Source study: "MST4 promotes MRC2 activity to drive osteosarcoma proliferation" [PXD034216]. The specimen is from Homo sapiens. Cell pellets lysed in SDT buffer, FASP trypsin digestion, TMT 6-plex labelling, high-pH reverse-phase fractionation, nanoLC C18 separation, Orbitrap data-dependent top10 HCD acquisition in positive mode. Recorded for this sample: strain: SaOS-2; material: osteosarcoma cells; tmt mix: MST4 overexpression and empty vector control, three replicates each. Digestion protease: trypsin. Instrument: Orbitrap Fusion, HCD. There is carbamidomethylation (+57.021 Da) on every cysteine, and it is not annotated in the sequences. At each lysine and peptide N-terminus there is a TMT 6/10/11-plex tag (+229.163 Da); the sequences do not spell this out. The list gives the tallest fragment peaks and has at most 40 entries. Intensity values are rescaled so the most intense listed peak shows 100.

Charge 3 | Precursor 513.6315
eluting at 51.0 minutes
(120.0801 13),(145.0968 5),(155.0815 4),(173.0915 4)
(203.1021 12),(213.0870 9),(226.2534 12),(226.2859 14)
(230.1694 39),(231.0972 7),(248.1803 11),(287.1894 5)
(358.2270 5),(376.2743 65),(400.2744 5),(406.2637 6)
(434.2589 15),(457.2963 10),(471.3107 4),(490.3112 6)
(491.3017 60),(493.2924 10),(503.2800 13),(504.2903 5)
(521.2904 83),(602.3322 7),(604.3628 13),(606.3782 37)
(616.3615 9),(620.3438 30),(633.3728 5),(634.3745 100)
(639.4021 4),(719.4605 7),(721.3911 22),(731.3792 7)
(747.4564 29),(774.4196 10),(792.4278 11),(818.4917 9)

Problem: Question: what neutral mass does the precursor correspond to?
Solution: First m/z − 1.00728, then × 3: 1537.873 Da.

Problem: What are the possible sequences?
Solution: GFSLLATEDK (prob. 99%)

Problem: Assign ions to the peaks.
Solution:
634.3745  b4
521.2904  b3
376.2743  y1
491.3017  y2
230.1694  cleaved tag
606.3782  a4
620.3438  y3
747.4564  b5
721.3911  y4
434.2589  b2
503.2800  b3-H2O
120.0801  imm(F)
203.1021  TE-CO internal
792.4278  y5
493.2924  a3
774.4196  y5-H2O
616.3615  b4-H2O
818.4917  b6
213.0870  TE-H2O internal
602.3322  y3-H2O
719.4605  a5
231.0972  TE internal
406.2637  a2
287.1894  b1
145.0968  AT-CO internal
155.0815  AT-H2O internal
173.0915  AT internal

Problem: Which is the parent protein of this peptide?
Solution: Poly [ADP-ribose] polymerase 1 (PARP1, P09874), residues 183 to 192.

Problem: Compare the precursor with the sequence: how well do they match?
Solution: Since the calculated m/z is 513.6325, the error works out to -2.0 ppm.

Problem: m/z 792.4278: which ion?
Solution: Ion: y5. m/z: 792.4278. Corresponds to the last 5 residues (ATEDK), charge 1+.

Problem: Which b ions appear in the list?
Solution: b1, b2, b3, b4, b5 and b6.